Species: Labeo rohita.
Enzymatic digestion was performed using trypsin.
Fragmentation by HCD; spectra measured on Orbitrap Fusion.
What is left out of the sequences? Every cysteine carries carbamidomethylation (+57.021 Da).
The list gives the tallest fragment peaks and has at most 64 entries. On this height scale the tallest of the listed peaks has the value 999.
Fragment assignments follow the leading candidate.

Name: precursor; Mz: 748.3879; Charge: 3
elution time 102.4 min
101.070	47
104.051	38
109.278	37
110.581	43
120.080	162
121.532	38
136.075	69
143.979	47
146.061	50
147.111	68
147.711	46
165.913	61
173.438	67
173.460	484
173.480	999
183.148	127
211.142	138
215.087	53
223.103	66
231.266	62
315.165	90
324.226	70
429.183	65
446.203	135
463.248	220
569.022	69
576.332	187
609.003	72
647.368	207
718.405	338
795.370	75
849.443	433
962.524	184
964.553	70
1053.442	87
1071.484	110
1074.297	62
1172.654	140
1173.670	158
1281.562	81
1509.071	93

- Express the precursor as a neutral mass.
  Neutral mass: 2242.142 Da; formula: (m/z − 1.00728) × 3.

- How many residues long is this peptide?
  21 residues in total.

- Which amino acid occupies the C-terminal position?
  Lysine, i.e. K.

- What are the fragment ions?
  y(1) +K (147.111), y(5) (463.248), y(6) +I (576.332), y(7) +A (647.368), y(8) +A (718.405), y(9) +M (849.443), y(10) +I (962.524), y(12) +PL (1172.654), b(3) +VSQ (315.165), b(4) +M (446.203), b(7) +VSY (795.370), b(9) +FE (1071.484), b(4)-NH3 (429.183), int PL-CO (183.148), int PL (211.142), int PLI (324.226), imm Q (101.070), imm M (104.051), imm F (120.080), imm Y (136.075)

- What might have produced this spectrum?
  VSQMVSYFEPLIMAAIGTASK
How sure: almost certain

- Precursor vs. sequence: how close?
  Computed m/z 748.3865, giving +1.8 ppm error.